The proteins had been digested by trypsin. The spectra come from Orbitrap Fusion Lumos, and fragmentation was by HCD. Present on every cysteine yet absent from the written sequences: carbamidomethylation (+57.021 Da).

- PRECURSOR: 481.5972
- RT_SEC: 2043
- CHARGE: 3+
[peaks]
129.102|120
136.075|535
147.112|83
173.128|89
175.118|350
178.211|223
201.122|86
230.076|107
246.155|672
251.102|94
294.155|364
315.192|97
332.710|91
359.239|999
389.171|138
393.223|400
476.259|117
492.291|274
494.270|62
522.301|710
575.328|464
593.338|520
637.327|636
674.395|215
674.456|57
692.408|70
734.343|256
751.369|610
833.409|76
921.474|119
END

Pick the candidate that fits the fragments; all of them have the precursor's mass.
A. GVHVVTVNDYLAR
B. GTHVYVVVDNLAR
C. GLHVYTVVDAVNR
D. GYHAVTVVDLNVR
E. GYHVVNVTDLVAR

A, sequence GVHVVTVNDYLAR.

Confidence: 99%
Fragment matches: 129.10 is a2, 136.08 is imm. Y, 173.13 is internal VT-CO, 175.12 is y1, 201.12 is internal VT, 230.08 is internal ND, 246.16 is y2, 294.16 is b3, 359.24 is y3, 393.22 is b4, 492.29 is b5, 522.30 is y4, 593.34 is b6, 637.33 is y5, 674.40 is b7-H2O, 692.41 is b7, 734.34 is y6-NH3, 751.37 is y6, 833.41 is y7-NH3, 921.47 is b9